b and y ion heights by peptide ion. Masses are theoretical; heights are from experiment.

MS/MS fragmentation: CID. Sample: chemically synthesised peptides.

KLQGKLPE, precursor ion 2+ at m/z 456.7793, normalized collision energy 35
  242.186 = 9 (b2)
  243.650 = 1 (y4 2+)
  245.113 = 100 (y2)
  334.726 = 2 (b6 2+)
  336.190 = 1 (y6 2+)
  358.197 = 18 (y3)
  370.245 = 5 (b3)
  383.253 = 17 (b7 2+)
  392.732 = 6 (y7 2+)
  427.266 = 13 (b4)
  486.292 = 1 (y4)
  543.314 = 19 (y5)
  555.361 = 22 (b5)
  668.445 = 55 (b6)
  671.372 = 13 (y6)
  784.456 = 28 (y7)

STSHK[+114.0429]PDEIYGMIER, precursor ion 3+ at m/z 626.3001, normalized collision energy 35
  304.162 = 4 (y2)
  376.688 = 2 (b6 2+)
  384.689 = 14 (y6 2+)
  413.178 = 4 (b4)
  417.246 = 15 (y3)
  434.201 = 10 (b7 2+)
  441.231 = 5 (y7 2+)
  498.723 = 14 (b8 2+)
  505.752 = 2 (y8 2+)
  548.286 = 19 (y4)
  555.265 = 79 (b9 2+)
  563.266 = 7 (y9 2+)
  605.308 = 100 (y5)
  611.792 = 6 (y10 2+)
  636.796 = 12 (b10 2+)
  655.316 = 7 (b5)
  665.307 = 9 (b11 2+)
  730.827 = 6 (b12 2+)
  732.861 = 5 (y11 2+)
  752.369 = 2 (b6)
  768.371 = 93 (y6)
  787.369 = 3 (b13 2+)
  801.391 = 5 (y12 2+)
  844.907 = 9 (y13 2+)
  851.891 = 3 (b14 2+)
  867.396 = 7 (b7)
  881.455 = 8 (y7)
  996.438 = 7 (b8)
  1010.498 = 4 (y8)
  1109.522 = 6 (b9)

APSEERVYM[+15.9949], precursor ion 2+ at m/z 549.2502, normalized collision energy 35
  166.053 = 6 (y1)
  169.097 = 5 (b2)
  256.129 = 3 (b3)
  329.117 = 23 (y2)
  357.168 = 2 (y5 2+)
  385.172 = 6 (b4)
  421.689 = 3 (y6 2+)
  428.185 = 6 (y3)
  465.205 = 15 (y7 2+)
  466.727 = 14 (b8 2+)
  514.214 = 100 (b5)
  584.286 = 17 (y4)
  670.315 = 14 (b6)
  713.329 = 26 (y5)
  769.384 = 26 (b7)
  842.371 = 12 (y6)
  929.403 = 46 (y7)
  932.447 = 29 (b8)

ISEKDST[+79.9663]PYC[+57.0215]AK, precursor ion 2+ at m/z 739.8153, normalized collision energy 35
  330.166 = 1 (b3)
  378.181 = 7 (y3)
  421.171 = 1 (b7 2+)
  458.261 = 4 (b4)
  511.188 = 2 (y8 2+)
  541.244 = 2 (y4)
  573.288 = 21 (b5)
  575.236 = 8 (y9 2+)
  631.244 = 5 (b10 2+)
  638.297 = 100 (y5)
  639.757 = 31 (y10 2+)
  660.320 = 6 (b6)
  666.763 = 2 (b11 2+)
  683.273 = 13 (y11 2+)
  819.311 = 2 (y6)
  841.334 = 4 (b7)
  906.343 = 12 (y7)
  938.387 = 2 (b8)
  1021.370 = 15 (y8)
  1101.450 = 2 (b9)
  1149.465 = 2 (y9)
  1261.481 = 3 (b10)
  1332.518 = 3 (b11)

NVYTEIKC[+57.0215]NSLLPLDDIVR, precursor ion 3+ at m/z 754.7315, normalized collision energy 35
  387.271 = 2 (y3)
  414.235 = 39 (y7 2+)
  470.777 = 10 (y8 2+)
  502.298 = 3 (y4)
  561.766 = 1 (b9 2+)
  570.835 = 2 (y10 2+)
  605.282 = 2 (b10 2+)
  607.272 = 5 (b5)
  617.325 = 8 (y5)
  627.856 = 1 (y11 2+)
  661.824 = 12 (b11 2+)
  707.872 = 6 (y12 2+)
  718.366 = 21 (b12 2+)
  730.409 = 5 (y6)
  823.435 = 1 (b14 2+)
  827.462 = 100 (y7)
  828.461 = 47 (y14 2+)
  848.451 = 6 (b7)
  940.546 = 16 (y8)
  943.506 = 3 (y16 2+)
  1008.482 = 1 (b8)
  1053.630 = 3 (y9)
  1322.641 = 3 (b11)
  1435.725 = 8 (b12)

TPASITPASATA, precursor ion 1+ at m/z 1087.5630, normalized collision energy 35
  470.261 = 9 (b5)
  517.262 = 100 (y6)
  571.309 = 29 (b6)
  618.309 = 53 (y7)
  731.393 = 3 (y8)
  739.398 = 25 (b8)
  818.425 = 15 (y9)
  826.430 = 19 (b9)
  889.463 = 8 (y10)
  897.468 = 71 (b10)
  986.515 = 2 (y11)
  998.515 = 54 (b11)

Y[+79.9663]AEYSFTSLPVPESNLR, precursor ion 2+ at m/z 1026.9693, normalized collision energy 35
  315.074 = 1 (b2)
  444.117 = 1 (b3)
  489.278 = 5 (y4)
  607.180 = 2 (b4)
  694.212 = 1 (b5)
  715.373 = 83 (y6)
  805.415 = 2 (y14 2+)
  814.442 = 3 (y7)
  841.280 = 4 (b6)
  869.936 = 2 (y15 2+)
  911.495 = 100 (y8)
  942.328 = 11 (b7)
  1111.611 = 10 (y10)
  1142.444 = 31 (b9)
  1212.658 = 10 (y11)
  1338.565 = 23 (b11)
  1359.727 = 4 (y12)
  1446.759 = 6 (y13)
  1564.661 = 1 (b13)

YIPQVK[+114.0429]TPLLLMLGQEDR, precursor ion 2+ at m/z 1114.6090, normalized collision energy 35
  601.334 = 2 (b5)
  604.269 = 5 (y5)
  717.353 = 3 (y6)
  843.472 = 3 (b6)
  848.393 = 6 (y7)
  863.980 = 5 (y14 2+)
  944.520 = 5 (b7)
  961.477 = 6 (y8)
  976.535 = 100 (y16 2+)
  1033.077 = 2 (y17 2+)
  1074.561 = 4 (y9)
  1267.741 = 2 (b10)
  1284.698 = 20 (y11)
  1380.825 = 1 (b11)
  1385.746 = 13 (y12)
  1511.865 = 1 (b12)
  1624.949 = 2 (b13)
  1627.884 = 8 (y13)
  1726.952 = 4 (y14)

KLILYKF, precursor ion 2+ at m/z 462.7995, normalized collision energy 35
  166.086 = 16 (y1)
  242.186 = 4 (b2)
  294.181 = 7 (y2)
  316.213 = 100 (b5 2+)
  355.270 = 8 (b3)
  380.260 = 7 (b6 2+)
  398.752 = 3 (y6 2+)
  457.245 = 12 (y3)
  468.354 = 4 (b4)
  570.329 = 13 (y4)
  631.418 = 22 (b5)
  683.413 = 31 (y5)
  759.513 = 23 (b6)
  796.497 = 29 (y6)

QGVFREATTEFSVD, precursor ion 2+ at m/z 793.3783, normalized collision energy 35
  233.113 = 3 (y2)
  285.156 = 3 (b3)
  320.145 = 6 (y3)
  432.224 = 1 (b4)
  445.230 = 6 (b8 2+)
  467.214 = 18 (y4)
  495.754 = 1 (b9 2+)
  560.275 = 18 (b10 2+)
  577.770 = 4 (y10 2+)
  588.325 = 7 (b5)
  596.256 = 12 (y5)
  633.809 = 44 (b11 2+)
  651.304 = 4 (y11 2+)
  677.325 = 65 (b12 2+)
  697.304 = 10 (y6)
  700.838 = 19 (y12 2+)
  717.368 = 100 (b6)
  726.859 = 34 (b13 2+)
  729.349 = 4 (y13 2+)
  869.389 = 3 (y8)
  889.453 = 26 (b8)
  990.500 = 31 (b9)
  998.431 = 3 (y9)
  1119.543 = 50 (b10)
  1154.532 = 4 (y10)
  1266.611 = 37 (b11)
  1301.601 = 9 (y11)
  1353.643 = 9 (b12)

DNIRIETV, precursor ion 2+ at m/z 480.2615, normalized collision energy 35
  219.134 = 55 (y2)
  230.077 = 21 (b2)
  343.161 = 11 (b3)
  348.177 = 17 (y3)
  365.727 = 6 (y6 2+)
  371.198 = 4 (b6 2+)
  421.722 = 100 (b7 2+)
  422.748 = 21 (y7 2+)
  461.261 = 11 (y4)
  499.262 = 17 (b4)
  612.346 = 19 (b5)
  617.362 = 32 (y5)
  730.446 = 17 (y6)
  741.389 = 83 (b6)
  842.437 = 62 (b7)

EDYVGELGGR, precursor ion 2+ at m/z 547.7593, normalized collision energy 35
  175.119 = 8 (y1)
  232.140 = 8 (y2)
  245.077 = 9 (b2)
  289.162 = 32 (y3)
  294.659 = 1 (y6 2+)
  344.193 = 4 (y7 2+)
  402.246 = 52 (y4)
  408.140 = 11 (b3)
  425.725 = 8 (y8 2+)
  483.238 = 8 (y9 2+)
  507.209 = 22 (b4)
  531.289 = 28 (y5)
  564.230 = 3 (b5)
  588.310 = 100 (y6)
  687.378 = 25 (y7)
  693.273 = 5 (b6)
  806.357 = 7 (b7)
  850.442 = 12 (y8)
  863.378 = 2 (b8)
  920.400 = 3 (b9)
  965.469 = 3 (y9)

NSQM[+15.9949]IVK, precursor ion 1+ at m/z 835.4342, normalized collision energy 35
  246.181 = 2 (y2)
  330.141 = 26 (b3)
  359.265 = 18 (y3)
  477.176 = 83 (b4)
  506.301 = 32 (y4)
  590.260 = 100 (b5)
  634.359 = 14 (y5)
  689.329 = 86 (b6)
  721.391 = 35 (y6)